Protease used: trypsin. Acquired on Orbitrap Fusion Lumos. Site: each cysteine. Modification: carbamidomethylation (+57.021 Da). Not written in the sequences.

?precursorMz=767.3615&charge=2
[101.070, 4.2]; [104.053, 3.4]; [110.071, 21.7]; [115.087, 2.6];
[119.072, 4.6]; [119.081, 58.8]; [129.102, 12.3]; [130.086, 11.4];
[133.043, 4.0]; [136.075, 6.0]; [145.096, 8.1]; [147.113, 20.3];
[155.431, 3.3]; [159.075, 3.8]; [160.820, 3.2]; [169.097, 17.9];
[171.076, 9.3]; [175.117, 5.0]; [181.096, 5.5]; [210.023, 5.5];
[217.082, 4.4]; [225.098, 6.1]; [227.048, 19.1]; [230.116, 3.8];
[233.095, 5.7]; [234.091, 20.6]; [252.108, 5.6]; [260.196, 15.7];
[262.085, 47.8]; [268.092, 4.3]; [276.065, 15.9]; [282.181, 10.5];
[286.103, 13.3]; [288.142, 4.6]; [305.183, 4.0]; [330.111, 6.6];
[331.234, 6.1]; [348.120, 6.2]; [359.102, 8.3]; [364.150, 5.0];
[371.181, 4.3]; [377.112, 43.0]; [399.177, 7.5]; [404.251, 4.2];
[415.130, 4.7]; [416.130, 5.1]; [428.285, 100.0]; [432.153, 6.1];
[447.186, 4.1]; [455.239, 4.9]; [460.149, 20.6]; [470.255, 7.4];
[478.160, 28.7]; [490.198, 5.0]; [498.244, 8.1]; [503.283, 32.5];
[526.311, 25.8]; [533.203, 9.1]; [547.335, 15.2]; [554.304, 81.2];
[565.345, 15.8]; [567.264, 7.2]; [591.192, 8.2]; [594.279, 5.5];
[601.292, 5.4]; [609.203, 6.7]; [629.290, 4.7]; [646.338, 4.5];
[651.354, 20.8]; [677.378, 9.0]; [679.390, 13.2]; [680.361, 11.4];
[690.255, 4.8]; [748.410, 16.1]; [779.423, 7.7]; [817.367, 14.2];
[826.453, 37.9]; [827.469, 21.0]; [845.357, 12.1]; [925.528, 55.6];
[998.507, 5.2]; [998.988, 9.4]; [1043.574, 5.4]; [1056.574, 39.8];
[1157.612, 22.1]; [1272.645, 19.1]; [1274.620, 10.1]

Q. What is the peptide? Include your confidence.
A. TCDTMVFNHPAIK - 0.99

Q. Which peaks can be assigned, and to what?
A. y1 +K at 147.113, y2 +I at 260.196, y3 +A at 331.234, y4 +P at 428.285, y5 +H at 565.345, y6 +N at 679.390, y7 +F at 826.453, y8 +V at 925.528, y9 +M at 1056.574, y10 +T at 1157.612, y11 +D at 1272.645, b2 +TC at 262.085, b3 +D at 377.112, b4 +T at 478.160, b5 +M at 609.203, y1-H2O at 129.102, y1-NH3 at 130.086, b3-H2O at 359.102, b4-H2O at 460.149, b5-H2O at 591.192, b6-H2O at 690.255, a2 at 234.091, int. PA at 169.097, int. DT at 217.082, int. TM at 233.095, int. NH at 252.108, int. CD at 276.065, int. PAI at 282.181, int. DTM-H2O at 330.111, int. DTM at 348.120, int. FNH at 399.177, int. VFNH at 498.244, M immonium at 104.053, H immonium at 110.071, C(cam) immonium at 133.043

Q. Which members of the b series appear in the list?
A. b2, b3, b4 and b5.

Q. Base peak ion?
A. m/z 428.285 is y4: the last 4 residues (PAIK), charge 1+.